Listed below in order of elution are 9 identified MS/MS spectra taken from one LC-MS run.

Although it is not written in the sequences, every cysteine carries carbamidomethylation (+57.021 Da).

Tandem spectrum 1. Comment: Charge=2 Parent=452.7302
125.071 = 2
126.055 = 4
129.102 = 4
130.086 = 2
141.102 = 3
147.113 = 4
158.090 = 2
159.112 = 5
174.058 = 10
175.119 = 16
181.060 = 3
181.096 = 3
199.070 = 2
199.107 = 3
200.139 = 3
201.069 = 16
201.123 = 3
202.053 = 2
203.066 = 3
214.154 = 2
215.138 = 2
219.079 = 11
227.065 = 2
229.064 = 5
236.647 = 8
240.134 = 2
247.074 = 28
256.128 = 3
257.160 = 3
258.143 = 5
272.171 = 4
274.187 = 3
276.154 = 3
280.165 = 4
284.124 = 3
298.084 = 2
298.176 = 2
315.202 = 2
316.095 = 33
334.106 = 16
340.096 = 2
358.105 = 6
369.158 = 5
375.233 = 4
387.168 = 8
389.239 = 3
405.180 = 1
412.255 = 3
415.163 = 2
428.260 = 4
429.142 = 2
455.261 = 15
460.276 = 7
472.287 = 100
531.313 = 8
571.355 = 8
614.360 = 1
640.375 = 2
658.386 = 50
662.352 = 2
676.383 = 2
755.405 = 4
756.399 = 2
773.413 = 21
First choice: MDSVPTVR
Est. probability: 99%
Theoretical neutral mass: 903.4484 Da | Error: -2.8 ppm | Protein's organism: Homo sapiens | Neutral mass: 903.446 Da | Order not shown by the fragments: none
Annotated peaks: 158.090: y1-NH3, 175.119: y1, 181.096: PT-H2O internal, 199.107: PT internal, 201.123: TV internal, 203.066: DS internal, 219.079: a2, 229.064: b2-H2O, 236.647: y4(2+), 247.074: b2, 257.160: y2-NH3, 274.187: y2, 280.165: VPT-H2O internal, 298.176: VPT internal, 316.095: b3-H2O, 334.106: b3, 375.233: y3, 415.163: b4-H2O, 455.261: y4-NH3, 472.287: y4, 571.355: y5, 640.375: y6-H2O, 658.386: y6, 755.405: y7-H2O, 773.413: y7

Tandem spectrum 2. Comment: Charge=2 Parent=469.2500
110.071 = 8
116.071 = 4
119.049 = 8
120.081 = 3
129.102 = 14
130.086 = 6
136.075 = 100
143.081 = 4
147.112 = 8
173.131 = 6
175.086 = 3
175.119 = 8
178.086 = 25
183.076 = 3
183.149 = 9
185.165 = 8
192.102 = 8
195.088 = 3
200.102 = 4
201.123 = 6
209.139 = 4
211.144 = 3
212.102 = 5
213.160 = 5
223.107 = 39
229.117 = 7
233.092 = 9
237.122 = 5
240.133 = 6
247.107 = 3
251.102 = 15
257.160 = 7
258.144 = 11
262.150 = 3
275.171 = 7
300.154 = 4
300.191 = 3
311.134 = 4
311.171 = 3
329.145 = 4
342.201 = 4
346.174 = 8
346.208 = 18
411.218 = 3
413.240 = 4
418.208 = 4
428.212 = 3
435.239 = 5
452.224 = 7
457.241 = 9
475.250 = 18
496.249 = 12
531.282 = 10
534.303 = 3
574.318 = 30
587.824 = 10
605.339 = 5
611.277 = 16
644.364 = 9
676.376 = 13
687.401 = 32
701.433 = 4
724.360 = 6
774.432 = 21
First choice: YSLVEAQK
Est. probability: 99%
Theoretical neutral mass: 936.4916 Da | Error: -6.6 ppm | Protein's organism: Homo sapiens | Neutral mass: 936.485 Da | Order not shown by the fragments: none
Annotated peaks: 129.102: y1-H2O, 130.086: y1-NH3, 136.075: Imm-Y, 147.112: y1, 185.165: LV-CO internal, 200.102: AQ internal, 201.123: SL internal, 213.160: LV internal, 223.107: a2, 229.117: VE internal, 233.092: b2-H2O, 251.102: b2, 257.160: y2-H2O, 258.144: y2-NH3, 275.171: y2, 300.154: VEA internal, 300.191: SLV internal, 311.134: EAQ-H2O internal, 329.145: EAQ internal, 342.201: LVE internal, 346.174: b3-H2O, 346.208: y3, 413.240: LVEA internal, 428.212: VEAQ internal, 457.241: y4-H2O, 475.250: y4, 574.318: y5, 687.401: y6, 774.432: y7

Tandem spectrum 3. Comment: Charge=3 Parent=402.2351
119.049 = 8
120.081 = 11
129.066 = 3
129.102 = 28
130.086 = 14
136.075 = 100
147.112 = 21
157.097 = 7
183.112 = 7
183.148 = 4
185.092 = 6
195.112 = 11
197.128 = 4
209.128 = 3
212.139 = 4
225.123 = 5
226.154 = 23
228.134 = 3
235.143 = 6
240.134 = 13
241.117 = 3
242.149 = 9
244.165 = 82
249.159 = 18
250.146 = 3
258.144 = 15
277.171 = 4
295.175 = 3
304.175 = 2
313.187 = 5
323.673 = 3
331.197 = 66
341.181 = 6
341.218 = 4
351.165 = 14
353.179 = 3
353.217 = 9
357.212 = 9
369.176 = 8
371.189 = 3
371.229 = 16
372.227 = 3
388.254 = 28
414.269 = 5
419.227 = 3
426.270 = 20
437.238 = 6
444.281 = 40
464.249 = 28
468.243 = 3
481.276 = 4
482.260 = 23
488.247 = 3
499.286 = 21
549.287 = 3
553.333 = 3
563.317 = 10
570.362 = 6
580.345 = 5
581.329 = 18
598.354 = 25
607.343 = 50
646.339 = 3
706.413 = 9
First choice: KELQVYISPK
Est. probability: 99%
Theoretical neutral mass: 1203.6863 Da | Error: -2.4 ppm | Protein's organism: Homo sapiens | Neutral mass: 1203.683 Da | Order not shown by the fragments: K1-E2
Annotated peaks: 129.102: y1-H2O, 130.086: y1-NH3, 136.075: Imm-Y, 147.112: y1, 157.097: y3-H2O(2+), 185.092: SP internal, 226.154: y2-H2O, 228.134: QV internal, 240.134: b2-H2O, 241.117: b2-NH3, 242.149: LQ internal, 244.165: y2, 250.146: b4(2+), 258.144: b2, 304.175: y5(2+), 313.187: y3-H2O, 331.197: y3, 341.218: LQV internal, 353.179: ELQ-H2O internal, 353.217: b3-H2O, 371.189: ELQ internal, 371.229: b3, 426.270: y4-H2O, 444.281: y4, 482.260: b4-NH3, 499.286: b4, 570.362: a5, 580.345: b5-H2O, 581.329: b5-NH3, 598.354: b5, 607.343: y5, 706.413: y6

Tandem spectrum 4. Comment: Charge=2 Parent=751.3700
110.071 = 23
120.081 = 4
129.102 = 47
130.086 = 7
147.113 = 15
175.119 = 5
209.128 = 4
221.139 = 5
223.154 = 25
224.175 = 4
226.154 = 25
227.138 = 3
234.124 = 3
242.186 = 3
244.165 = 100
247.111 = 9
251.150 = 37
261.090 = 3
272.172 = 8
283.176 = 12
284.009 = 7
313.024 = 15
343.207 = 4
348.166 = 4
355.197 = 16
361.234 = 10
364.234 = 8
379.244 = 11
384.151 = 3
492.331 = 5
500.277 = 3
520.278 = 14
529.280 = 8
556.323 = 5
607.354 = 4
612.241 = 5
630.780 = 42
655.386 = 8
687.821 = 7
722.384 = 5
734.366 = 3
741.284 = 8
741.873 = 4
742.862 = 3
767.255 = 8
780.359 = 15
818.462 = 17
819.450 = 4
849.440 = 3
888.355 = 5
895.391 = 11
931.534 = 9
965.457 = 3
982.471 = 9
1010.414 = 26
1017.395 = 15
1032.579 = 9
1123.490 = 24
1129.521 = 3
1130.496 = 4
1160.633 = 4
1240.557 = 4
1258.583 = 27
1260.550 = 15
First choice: KLHIDDMEFEPK
Est. probability: 99%
Theoretical neutral mass: 1500.7283 Da | Error: -1.9 ppm | Protein's organism: Homo sapiens | Neutral mass: 1500.725 Da | Order not shown by the fragments: K1-L2, M7-E8
Annotated peaks: 110.071: Imm-H, 120.081: Imm-F, 129.102: y1-H2O, 130.086: y1-NH3, 147.113: y1, 223.154: LH-CO internal, 224.175: b2-H2O, 226.154: y2-H2O, 227.138: y2-NH3, 242.186: b2, 244.165: y2, 251.150: LH internal, 261.090: ME internal, 355.197: y3-H2O, 361.234: b3-H2O, 364.234: LHI internal, 379.244: b3, 492.331: b4, 520.278: y4, 607.354: b5, 630.780: y10(2+), 722.384: b6, 742.862: p-NH3(2+), 780.359: y6, 895.391: y7, 965.457: b8-NH3, 982.471: b8, 1010.414: y8, 1123.490: y9, 1129.521: b9, 1240.557: b10-H2O, 1258.583: b10, 1260.550: y10

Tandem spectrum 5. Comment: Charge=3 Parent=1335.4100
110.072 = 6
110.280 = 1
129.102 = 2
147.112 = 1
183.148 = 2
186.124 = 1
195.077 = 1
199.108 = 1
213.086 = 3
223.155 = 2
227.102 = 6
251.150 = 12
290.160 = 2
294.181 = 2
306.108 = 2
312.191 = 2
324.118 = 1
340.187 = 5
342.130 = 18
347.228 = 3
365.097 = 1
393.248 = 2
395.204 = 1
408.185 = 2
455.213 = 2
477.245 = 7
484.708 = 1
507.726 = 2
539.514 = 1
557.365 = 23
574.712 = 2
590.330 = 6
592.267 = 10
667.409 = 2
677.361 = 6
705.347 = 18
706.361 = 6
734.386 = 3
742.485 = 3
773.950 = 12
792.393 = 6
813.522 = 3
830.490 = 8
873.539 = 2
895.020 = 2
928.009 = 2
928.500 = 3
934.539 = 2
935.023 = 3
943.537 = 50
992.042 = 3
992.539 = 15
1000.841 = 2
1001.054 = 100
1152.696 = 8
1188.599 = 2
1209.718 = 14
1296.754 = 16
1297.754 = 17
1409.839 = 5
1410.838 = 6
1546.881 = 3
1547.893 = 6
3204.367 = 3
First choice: SRKLEKGIQVEIYSFPKDPEIHLSGPLEAGKPITVK
Est. probability: 90%
Theoretical neutral mass: 4003.2146 Da | Error: -1.6 ppm | Protein's organism: Homo sapiens | Neutral mass: 4003.208 Da | Order not shown by the fragments: S1-K17, P26-E28, G30-K31, P32-I33, T34-V35
Annotated peaks: 110.072: Imm-H, 129.102: y1-H2O, 147.112: y1, 186.124: KG internal, 199.108: PE-CO internal, 213.086: DP internal, 223.155: IH-CO internal, 227.102: PE internal, 251.150: IH internal, 294.181: PIT-H2O internal, 312.191: PIT internal, 324.118: DPE-H2O internal, 340.187: PEI internal, 342.130: DPE internal, 347.228: y3, 395.204: HLSG internal, 455.213: DPEI internal, 477.245: PEIH internal, 557.365: y5, 590.330: PEIHL internal, 677.361: PEIHLS internal, 742.485: y7, 773.950: y15(2+), 813.522: y8, 830.490: y16(2+), 895.020: y17(2+), 934.539: y18-H2O(2+), 935.023: y18-NH3(2+), 943.537: y18(2+), 992.042: y19-H2O(2+), 992.539: y19-NH3(2+), 1001.054: y19(2+), 1152.696: y11, 1209.718: y12, 1296.754: y13, 1297.754: y13 13C, 1409.839: y14, 1410.838: y14 13C, 1546.881: y15

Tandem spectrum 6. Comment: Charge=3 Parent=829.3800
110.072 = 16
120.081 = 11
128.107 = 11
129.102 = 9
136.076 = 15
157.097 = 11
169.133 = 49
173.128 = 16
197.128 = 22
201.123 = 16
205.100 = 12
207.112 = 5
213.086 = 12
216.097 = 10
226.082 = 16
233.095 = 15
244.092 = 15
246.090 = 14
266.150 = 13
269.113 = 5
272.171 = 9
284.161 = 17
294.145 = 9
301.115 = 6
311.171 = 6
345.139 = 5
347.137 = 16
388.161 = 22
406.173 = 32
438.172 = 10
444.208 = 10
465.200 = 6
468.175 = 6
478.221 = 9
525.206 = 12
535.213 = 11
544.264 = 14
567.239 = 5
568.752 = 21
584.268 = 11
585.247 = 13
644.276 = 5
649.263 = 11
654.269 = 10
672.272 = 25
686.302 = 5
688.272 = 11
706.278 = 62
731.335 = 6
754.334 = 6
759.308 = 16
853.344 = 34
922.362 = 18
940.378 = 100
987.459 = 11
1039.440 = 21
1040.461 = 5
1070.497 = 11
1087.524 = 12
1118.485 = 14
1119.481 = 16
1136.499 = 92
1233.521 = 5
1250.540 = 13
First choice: VTNEGTTSTLTMNPVSFGNEHSY
Est. probability: 90%
Theoretical neutral mass: 2485.1067 Da | Error: +4.6 ppm | Protein's organism: Homo sapiens | Neutral mass: 2485.118 Da | Order not shown by the fragments: V1-T2, N3-E4, G5-M12, S22-Y23
Annotated peaks: 110.072: Imm-H, 120.081: Imm-F, 136.076: Imm-Y, 169.133: PV-CO internal, 173.128: a2, 197.128: PV internal, 201.123: b2, 205.100: TM-CO internal, 216.097: TN internal, 226.082: NE-H2O internal, 233.095: TM internal, 244.092: NE internal, 246.090: MN internal, 266.150: PVS-H2O internal, 269.113: y2, 284.161: PVS internal, 301.115: NEG internal, 311.171: NPV internal, 345.139: TNE internal, 347.137: TMN internal, 388.161: y3-H2O, 406.173: y3, 438.172: GNEH internal, 444.208: b4, 535.213: y4, 568.752: y10(2+), 584.268: b6-H2O, 585.247: b6-NH3, 649.263: y5, 686.302: b7-NH3, 688.272: y6-H2O, 706.278: y6, 853.344: y7, 922.362: y8-H2O, 940.378: y8, 987.459: b10-NH3, 1039.440: y9, 1087.524: b11-H2O, 1118.485: y10-H2O, 1119.481: y10-NH3, 1136.499: y10, 1233.521: y11-NH3, 1250.540: y11

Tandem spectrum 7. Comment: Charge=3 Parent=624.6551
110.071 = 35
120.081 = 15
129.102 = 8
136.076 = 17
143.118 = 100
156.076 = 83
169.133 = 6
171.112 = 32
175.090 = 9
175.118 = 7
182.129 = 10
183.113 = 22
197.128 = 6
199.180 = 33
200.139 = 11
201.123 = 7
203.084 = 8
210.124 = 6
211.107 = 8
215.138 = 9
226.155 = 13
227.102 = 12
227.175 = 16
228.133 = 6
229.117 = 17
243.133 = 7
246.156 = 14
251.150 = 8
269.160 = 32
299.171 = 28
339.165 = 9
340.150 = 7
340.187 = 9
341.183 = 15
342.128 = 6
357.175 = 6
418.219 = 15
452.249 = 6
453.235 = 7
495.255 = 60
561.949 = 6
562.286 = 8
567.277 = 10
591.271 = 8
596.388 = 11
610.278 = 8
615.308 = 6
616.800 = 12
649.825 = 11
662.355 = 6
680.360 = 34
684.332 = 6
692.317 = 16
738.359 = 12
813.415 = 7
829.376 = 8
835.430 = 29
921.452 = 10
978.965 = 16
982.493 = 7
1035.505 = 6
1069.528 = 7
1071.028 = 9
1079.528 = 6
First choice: GIQVEIYSFPKDPEIH
Est. probability: 99%
Theoretical neutral mass: 1870.9465 Da | Error: -1.6 ppm | Protein's organism: Homo sapiens | Neutral mass: 1870.943 Da | Order not shown by the fragments: G1-I2, V4-I6, P10-K11, P13-E14
Annotated peaks: 110.071: Imm-H, 120.081: Imm-F, 136.076: Imm-Y, 143.118: a2, 156.076: y1, 171.112: b2, 200.139: QV-CO internal, 201.123: VE-CO internal, 211.107: VE-H2O internal, 215.138: EI-CO internal, 226.155: PK internal, 227.102: PE internal, 228.133: QV internal, 229.117: VE internal, 243.133: EI internal, 251.150: y2-H2O, 269.160: y2, 299.171: b3, 339.165: QVE-H2O internal, 340.187: PEI internal, 341.183: PKD internal, 342.128: DPE internal, 357.175: QVE internal, 418.219: y7(2+), 495.255: y4, 567.277: PKDPE internal, 610.278: y5, 616.800: y10(2+), 680.360: PKDPEI internal, 835.430: y7, 982.493: y8, 1069.528: y9

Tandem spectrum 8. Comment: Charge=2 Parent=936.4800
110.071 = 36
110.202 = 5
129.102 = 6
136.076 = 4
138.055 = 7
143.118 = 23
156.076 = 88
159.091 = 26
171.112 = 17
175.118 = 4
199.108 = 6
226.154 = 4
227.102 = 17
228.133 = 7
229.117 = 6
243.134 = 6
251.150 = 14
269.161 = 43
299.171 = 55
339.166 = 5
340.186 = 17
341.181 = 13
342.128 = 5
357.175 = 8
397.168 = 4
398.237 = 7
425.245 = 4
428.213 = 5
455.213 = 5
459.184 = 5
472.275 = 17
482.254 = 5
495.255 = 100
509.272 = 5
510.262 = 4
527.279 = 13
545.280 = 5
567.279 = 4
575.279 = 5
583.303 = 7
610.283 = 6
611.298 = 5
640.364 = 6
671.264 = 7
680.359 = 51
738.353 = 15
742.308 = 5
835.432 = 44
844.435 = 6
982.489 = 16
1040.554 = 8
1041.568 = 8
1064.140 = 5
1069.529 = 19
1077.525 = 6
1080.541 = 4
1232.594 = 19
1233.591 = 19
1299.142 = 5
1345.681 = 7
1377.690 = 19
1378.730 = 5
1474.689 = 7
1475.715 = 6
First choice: GIQVEIYSFPKDPEIH
Est. probability: 99%
Theoretical neutral mass: 1870.9465 Da | Error: -0.6 ppm | Protein's organism: Homo sapiens | Neutral mass: 1870.945 Da | Order not shown by the fragments: G1-I2, P10-K11, P13-E14
Annotated peaks: 110.071: Imm-H, 136.076: Imm-Y, 143.118: a2, 156.076: y1, 171.112: b2, 199.108: PE-CO internal, 226.154: PK internal, 227.102: PE internal, 228.133: QV internal, 229.117: VE internal, 243.134: EI internal, 251.150: y2-H2O, 269.161: y2, 299.171: b3, 339.166: QVE-H2O internal, 340.186: PEI internal, 341.181: PKD internal, 342.128: DPE internal, 357.175: QVE internal, 398.237: b4, 455.213: DPEI internal, 495.255: y4, 509.272: b5-H2O, 510.262: b5-NH3, 527.279: b5, 567.279: PKDPE internal, 610.283: y5, 640.364: b6, 680.359: b12-H2O(2+), 835.432: y7, 982.489: y8, 1069.529: y9, 1232.594: y10, 1233.591: y10 13C, 1345.681: y11, 1377.690: b12

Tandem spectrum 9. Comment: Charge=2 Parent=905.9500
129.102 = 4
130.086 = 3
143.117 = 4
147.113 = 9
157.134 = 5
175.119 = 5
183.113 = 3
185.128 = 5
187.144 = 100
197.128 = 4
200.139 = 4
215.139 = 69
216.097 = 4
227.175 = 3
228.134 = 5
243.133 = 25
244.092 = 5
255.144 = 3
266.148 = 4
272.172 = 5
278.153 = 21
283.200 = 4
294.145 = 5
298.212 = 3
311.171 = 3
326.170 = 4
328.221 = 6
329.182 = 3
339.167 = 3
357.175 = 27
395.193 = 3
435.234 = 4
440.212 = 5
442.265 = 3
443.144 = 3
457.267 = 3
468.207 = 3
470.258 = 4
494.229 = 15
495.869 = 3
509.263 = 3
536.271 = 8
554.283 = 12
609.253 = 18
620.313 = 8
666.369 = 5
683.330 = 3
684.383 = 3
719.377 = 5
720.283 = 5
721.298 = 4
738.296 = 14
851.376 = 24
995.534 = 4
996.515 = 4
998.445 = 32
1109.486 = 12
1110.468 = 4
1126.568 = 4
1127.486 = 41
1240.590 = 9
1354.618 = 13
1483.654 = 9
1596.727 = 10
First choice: TILENIEFLEDTDMK
Est. probability: 90%
Theoretical neutral mass: 1809.8706 Da | Error: +8.2 ppm | Protein's organism: Homo sapiens | Neutral mass: 1809.885 Da | Order not shown by the fragments: T1-I2, T12-D13
Annotated peaks: 129.102: y1-H2O, 130.086: y1-NH3, 147.113: y1, 187.144: a2, 197.128: b2-H2O, 200.139: NI-CO internal, 215.139: b2, 216.097: EN-CO internal, 227.175: IL internal, 228.134: NI internal, 243.133: LE internal, 244.092: EN internal, 278.153: y2, 328.221: b3, 339.167: LEN-H2O internal, 357.175: LEN internal, 457.267: b4, 470.258: ILEN internal, 494.229: y4, 554.283: b5-NH3, 609.253: y5, 666.369: b6-H2O, 684.383: b6, 720.283: y6-H2O, 738.296: y6, 851.376: y7, 998.445: y8, 1109.486: y9-H2O, 1110.468: y9-NH3, 1127.486: y9, 1240.590: y10, 1354.618: y11, 1483.654: y12, 1596.727: y13

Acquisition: Species sampled: Homo sapiens. Fragmentation by HCD.